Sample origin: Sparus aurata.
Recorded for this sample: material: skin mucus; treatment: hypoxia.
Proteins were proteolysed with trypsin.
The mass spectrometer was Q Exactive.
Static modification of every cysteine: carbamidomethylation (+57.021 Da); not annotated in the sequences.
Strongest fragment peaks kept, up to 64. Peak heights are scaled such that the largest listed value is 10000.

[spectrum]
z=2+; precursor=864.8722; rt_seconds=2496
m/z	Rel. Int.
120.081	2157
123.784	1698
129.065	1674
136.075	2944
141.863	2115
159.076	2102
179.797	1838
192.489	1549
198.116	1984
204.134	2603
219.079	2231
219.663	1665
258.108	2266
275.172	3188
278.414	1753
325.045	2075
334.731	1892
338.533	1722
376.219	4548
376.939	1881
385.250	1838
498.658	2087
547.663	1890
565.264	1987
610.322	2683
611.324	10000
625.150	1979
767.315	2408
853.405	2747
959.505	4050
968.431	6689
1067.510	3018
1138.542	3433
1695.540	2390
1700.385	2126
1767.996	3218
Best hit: GEADAM(ox)AVDGGEAYTAGK
Estimated probability: 99%
PTMs: oxidation on M6; Theoretical neutral mass: 1727.7308 Da; Mass error: -0.6 ppm; Backbone bonds with an ion: 9 of 17; Observed mass: 1727.730 Da
Fragment assignments: 204.134: y2; 275.172: y3; 376.219: y4; 610.322: y6; 853.405: y9; 968.431: y10; 1067.510: y11; 1138.542: y12; 258.108: b3; 159.076: a2; 136.075: imm Y